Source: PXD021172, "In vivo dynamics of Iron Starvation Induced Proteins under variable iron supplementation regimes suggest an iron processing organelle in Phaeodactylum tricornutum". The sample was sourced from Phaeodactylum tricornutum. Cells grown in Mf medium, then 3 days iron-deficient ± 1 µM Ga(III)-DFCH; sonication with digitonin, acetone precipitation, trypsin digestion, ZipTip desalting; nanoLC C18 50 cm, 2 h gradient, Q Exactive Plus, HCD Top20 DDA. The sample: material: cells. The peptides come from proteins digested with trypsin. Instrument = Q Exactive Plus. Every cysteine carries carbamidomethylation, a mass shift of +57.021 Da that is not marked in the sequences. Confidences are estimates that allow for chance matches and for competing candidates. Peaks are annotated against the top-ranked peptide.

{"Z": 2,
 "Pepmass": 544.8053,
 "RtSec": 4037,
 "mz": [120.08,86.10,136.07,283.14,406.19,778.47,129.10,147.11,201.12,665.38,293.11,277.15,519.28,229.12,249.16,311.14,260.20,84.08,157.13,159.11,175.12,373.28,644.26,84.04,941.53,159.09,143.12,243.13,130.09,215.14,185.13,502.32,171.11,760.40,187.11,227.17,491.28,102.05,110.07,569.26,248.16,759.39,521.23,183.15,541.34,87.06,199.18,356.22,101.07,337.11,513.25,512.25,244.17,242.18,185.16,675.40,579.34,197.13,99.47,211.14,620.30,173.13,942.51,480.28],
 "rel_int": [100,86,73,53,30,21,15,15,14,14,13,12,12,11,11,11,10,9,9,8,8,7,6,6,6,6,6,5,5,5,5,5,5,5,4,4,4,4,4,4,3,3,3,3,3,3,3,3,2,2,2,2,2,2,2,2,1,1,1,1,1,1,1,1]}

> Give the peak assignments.
- immonium E-H2O, 84.04
- immonium K-NH3, 84.08
- immonium L/I, 86.10
- immonium E, 102.05
- immonium F, 120.08
- y1-H2O, 129.10
- y1-NH3, 130.09
- immonium Y, 136.07
- y1, 147.11
- int. LL-CO, 199.18
- int. EL-CO, 215.14
- int. LL, 227.17
- y2-H2O, 242.18
- int. EL, 243.13
- int. YI-CO, 249.16
- y2, 260.20
- int. YI, 277.15
- a2, 283.14
- int. YE, 293.11
- b2, 311.14
- int. ELL, 356.22
- y3, 373.28
- int. IYE, 406.19
- y4, 502.32
- int. IYEL, 519.28
- int. YIYE, 569.26
- y5, 665.38
- y6, 778.47
- y7, 941.53

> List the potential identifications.
FYIYELLK (confidence 99%)

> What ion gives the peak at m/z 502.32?
m/z 502.32 is due to y4, that is, the last 4 residues (ELLK), charge 1+.

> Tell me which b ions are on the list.
b2.

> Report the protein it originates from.
non-specific serine/threonine protein kinase (CK2_1, B7FS83), residues 130 to 137.